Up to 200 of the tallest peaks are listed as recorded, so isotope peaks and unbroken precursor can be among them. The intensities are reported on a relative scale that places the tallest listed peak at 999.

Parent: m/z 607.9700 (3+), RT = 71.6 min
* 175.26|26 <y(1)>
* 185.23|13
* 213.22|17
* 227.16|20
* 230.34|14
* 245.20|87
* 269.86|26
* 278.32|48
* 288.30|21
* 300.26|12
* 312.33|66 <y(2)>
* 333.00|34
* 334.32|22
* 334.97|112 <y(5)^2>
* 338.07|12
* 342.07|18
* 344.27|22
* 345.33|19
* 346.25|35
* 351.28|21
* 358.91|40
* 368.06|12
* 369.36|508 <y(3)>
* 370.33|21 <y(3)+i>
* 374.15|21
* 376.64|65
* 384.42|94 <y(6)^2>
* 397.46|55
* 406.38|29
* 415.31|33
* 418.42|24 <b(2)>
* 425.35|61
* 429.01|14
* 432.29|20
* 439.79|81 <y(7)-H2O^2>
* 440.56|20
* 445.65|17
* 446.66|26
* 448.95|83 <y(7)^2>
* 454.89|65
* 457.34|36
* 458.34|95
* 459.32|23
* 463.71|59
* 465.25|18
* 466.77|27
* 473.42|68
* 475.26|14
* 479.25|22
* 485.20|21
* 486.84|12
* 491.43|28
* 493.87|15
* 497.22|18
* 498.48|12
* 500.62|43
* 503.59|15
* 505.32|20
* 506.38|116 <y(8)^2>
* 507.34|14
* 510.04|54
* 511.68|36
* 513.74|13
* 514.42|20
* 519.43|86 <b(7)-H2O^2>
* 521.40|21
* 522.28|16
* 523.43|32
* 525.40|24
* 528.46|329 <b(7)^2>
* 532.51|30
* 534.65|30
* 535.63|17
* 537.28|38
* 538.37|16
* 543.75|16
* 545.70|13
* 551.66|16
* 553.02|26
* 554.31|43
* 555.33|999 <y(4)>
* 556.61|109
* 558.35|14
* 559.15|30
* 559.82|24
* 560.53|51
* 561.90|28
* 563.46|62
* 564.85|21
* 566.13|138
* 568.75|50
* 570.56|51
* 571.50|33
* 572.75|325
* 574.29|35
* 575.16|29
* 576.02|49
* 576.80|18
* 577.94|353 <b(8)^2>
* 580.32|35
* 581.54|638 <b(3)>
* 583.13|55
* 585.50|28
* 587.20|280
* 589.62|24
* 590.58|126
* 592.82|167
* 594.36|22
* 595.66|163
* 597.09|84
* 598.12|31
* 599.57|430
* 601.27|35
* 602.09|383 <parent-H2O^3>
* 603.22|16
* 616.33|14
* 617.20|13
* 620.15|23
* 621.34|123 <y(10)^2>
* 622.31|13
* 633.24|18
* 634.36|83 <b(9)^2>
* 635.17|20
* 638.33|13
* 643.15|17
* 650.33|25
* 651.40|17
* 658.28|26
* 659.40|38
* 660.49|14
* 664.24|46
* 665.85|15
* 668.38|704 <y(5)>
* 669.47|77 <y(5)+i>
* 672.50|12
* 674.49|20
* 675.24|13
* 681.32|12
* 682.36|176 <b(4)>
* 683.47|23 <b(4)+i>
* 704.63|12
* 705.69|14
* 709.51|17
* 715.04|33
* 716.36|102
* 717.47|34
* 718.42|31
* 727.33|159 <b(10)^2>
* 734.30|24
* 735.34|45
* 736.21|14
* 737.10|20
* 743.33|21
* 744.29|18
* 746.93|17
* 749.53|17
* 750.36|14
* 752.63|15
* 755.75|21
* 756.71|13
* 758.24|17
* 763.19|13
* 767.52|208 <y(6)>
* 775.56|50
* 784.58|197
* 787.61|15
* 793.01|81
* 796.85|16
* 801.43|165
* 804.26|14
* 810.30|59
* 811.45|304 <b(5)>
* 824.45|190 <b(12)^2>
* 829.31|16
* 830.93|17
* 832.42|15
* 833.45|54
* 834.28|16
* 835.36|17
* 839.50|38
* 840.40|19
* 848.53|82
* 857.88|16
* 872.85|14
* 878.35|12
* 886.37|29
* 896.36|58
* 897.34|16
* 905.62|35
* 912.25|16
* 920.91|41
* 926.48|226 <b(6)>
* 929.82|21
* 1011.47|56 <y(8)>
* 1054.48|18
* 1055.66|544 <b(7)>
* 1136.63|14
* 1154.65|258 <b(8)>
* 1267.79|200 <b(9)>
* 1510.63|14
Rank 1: (+229.16)-TSYTEDEVLWGHR
Estimated probability: 0.99
Alternative assignments: none in contention
Mods: a TMT 6/10/11-plex tag on the N-terminus; Chemical formula: C78[13C]4H121N20[15N]O26; Monoisotopic mass: 1820.8896 Da; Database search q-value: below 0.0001; Neutral mass: 1820.888 Da; Order taken from the database: T1-S2

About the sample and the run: The sample was prepared from Mus musculus. Proteins were proteolysed with trypsin. Fragmentation was carried out by CID. Expect fragment mass errors of up to 0.5 m/z.